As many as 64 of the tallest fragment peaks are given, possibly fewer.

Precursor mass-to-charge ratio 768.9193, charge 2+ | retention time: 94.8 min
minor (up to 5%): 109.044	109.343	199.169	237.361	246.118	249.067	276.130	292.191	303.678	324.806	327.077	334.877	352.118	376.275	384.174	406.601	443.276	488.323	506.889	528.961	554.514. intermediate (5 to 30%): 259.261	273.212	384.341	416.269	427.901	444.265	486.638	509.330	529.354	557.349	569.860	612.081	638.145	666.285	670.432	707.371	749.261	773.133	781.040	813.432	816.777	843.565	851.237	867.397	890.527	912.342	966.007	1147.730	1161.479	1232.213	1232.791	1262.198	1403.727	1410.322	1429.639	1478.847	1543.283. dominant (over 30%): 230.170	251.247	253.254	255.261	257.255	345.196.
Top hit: [TMT6plex]-DVLIC[Carbamidomethyl]GNC[Carbamidomethyl]K[TMT6plex]
Probability correct: 0.98
Modified residues: a TMT 6/10/11-plex tag on the N-terminus, carbamidomethylation on C5, carbamidomethylation on C8 and a TMT 6/10/11-plex tag on K9
Monoisotopic mass: 1535.8206 Da
Backbone bonds with an ion: 6 of 8
Observed mass: 1535.824 Da
Peaks accounted for:
intact tag: 230.170
b1: 345.196
b3: 557.349
b2: 444.265
y5: 867.397
b4: 670.432
a2: 416.269
a3: 529.354
y4: 707.371
y1: 376.275

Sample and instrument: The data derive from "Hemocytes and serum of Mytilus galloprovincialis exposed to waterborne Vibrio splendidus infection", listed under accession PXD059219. This one is from Mytilus galloprovincialis. The proteins were cleaved with trypsin. The mass spectrometer was LTQ Orbitrap Elite.